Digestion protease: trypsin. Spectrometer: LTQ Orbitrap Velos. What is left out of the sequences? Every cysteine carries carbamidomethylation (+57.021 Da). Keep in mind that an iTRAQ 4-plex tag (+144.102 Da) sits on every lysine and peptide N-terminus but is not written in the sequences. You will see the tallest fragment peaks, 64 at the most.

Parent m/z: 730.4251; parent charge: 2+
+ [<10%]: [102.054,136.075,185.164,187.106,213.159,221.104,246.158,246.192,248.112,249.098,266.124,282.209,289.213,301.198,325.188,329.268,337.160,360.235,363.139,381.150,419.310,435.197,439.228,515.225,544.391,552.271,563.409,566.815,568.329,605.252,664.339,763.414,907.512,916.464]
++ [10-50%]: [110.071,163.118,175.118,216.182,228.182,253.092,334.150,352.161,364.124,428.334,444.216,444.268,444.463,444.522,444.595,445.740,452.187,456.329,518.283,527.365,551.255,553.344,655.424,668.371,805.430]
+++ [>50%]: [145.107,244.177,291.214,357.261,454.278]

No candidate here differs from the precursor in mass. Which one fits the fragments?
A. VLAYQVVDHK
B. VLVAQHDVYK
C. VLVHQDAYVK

B, i.e. VLVAQHDVYK. Count of matched b and y ions: 3 for A, 11 for B and 6 for C.

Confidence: 99%
Labelled peaks: 291.214 y1; 454.278 y2; 553.344 y3; 668.371 y4; 805.430 y5; 244.177 b1; 357.261 b2; 456.329 b3; 527.365 b4; 655.424 b5; 907.512 b7; 916.464 y6-17; 216.182 a1; 329.268 a2; 428.334 a3; 185.164 LV-28 internal; 213.159 LV internal; 253.092 HD internal; 266.124 QH internal; 337.160 AQH internal; 352.161 HDV internal; 381.150 QHD internal; 452.187 AQHD internal; 515.225 HDVY internal; 110.071 Imm-H; 136.075 Imm-Y; 145.107 cleaved tag